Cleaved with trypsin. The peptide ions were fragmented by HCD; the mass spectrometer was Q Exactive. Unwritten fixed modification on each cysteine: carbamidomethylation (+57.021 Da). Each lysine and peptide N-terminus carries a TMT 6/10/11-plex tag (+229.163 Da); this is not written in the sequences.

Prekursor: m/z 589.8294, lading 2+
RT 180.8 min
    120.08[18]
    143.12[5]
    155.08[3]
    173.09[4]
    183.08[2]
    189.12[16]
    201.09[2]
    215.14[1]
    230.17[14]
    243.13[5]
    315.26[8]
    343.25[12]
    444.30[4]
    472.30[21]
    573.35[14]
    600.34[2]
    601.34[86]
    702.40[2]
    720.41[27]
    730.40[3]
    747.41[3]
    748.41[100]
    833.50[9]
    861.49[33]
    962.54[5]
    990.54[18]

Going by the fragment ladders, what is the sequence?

In neutral form, the 2+ precursor at m/z 589.8294 has a mass of 1177.644 Da.

For the b series, read from the N-terminus and start from a proton (1.007):
b1 343.25: +342.24 = L/I with the terminal +229.16
b2 472.30: +129.05 = E
b3 601.34: +129.04 = E
b4 748.41: +147.07 = F
b5 861.49: +113.08 = L/I
b6 990.54: +129.05 = E
Gap from the last b ion to MH+ - H2O: 170.10 = a gap that could be A + V, or G + L/I

What the steps support is LEEFLE(170.10 Da); they leave the rest open. L stands for leucine or isoleucine, which have the same mass.

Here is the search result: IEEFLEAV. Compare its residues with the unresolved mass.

170.10: AV, 170.106 by calculation
Calculated mass 1177.643 Da; observed 1177.644 Da.

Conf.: 99%
What each peak is: 189.12 y2, 343.25 b1, 472.30 b2, 601.34 b3, 748.41 b4, 861.49 b5, 990.54 b6, 730.40 b4-H2O, 315.26 a1, 444.30 a2, 573.35 a3, 720.41 a4, 833.50 a5, 962.54 a6, 173.09 internal-EA-CO, 183.08 internal-EA-H2O, 201.09 internal-EA, 215.14 internal-LE-CO, 243.13 internal-LE, 120.08 Imm-F, 230.17 tag ion